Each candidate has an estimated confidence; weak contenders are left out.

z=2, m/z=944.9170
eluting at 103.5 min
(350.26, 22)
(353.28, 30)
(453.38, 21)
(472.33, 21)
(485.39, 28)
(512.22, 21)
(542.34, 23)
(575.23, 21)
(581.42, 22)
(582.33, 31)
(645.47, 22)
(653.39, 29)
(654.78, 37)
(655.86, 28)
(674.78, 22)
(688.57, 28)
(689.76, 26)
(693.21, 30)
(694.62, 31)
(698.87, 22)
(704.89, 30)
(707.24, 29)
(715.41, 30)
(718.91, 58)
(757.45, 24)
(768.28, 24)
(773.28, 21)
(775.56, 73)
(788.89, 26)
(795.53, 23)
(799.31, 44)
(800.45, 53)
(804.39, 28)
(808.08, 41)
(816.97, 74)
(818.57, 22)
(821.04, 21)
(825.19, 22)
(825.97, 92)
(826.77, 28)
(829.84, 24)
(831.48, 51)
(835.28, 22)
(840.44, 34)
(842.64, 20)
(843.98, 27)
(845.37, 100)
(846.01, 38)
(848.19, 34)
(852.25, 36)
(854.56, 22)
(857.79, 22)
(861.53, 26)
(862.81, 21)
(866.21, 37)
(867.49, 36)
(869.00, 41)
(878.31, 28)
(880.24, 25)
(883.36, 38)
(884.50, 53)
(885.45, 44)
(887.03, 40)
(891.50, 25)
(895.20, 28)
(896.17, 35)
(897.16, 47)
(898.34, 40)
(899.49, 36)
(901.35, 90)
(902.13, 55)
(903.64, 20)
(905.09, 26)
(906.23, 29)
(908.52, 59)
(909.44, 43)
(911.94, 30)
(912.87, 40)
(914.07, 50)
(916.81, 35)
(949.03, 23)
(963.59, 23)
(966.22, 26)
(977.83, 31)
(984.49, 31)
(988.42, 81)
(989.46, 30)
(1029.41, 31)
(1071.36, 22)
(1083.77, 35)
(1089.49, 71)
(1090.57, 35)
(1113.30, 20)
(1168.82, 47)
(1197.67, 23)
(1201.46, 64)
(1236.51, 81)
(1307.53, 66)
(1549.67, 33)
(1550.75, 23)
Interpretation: AIC(+57.02)DDLD(+57.02)QTFAELTGY
Confidence in the match: 0.90
PTMs: carbamidomethylation on C3 and carbamidomethylation on D7
Elemental formula: C81H121N19O31S
Theoretical neutral mass: 1887.8197 Da
Intensity explained: 21%
Bond coverage: 8 of 15
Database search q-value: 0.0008
Source protein: Tropomyosin-2 (Tm2, P09491)
Fragment annotation: 901.35 is y(8); 988.42 is b(8); 1236.51 is b(10); 1089.49 is b(9); 1307.53 is b(11); 1201.46 is y(10); 800.45 is y(7); 1090.57 is b(9) isotope; 1549.67 is b(13); 582.33 is y(5); 1029.41 is y(9); 989.46 is b(8) isotope; 653.39 is y(6); 1550.75 is b(13) isotope; 1071.36 is b(9)-H2O; 575.23 is b(5)

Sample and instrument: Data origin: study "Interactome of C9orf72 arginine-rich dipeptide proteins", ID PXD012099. Derived from Drosophila melanogaster. Sample details: material: brain (adult neurons); genotype: elavGS-driven polyPR (90-100 repeats) with GSTAP tag; treatment: bait: polyPR; extract: tandem affinity purification (GSTAP). The proteins had been digested by trypsin. MS instrument: LTQ Orbitrap Velos | fragmentation: CID. Fragment masses are of low resolution, good to about 0.5 m/z.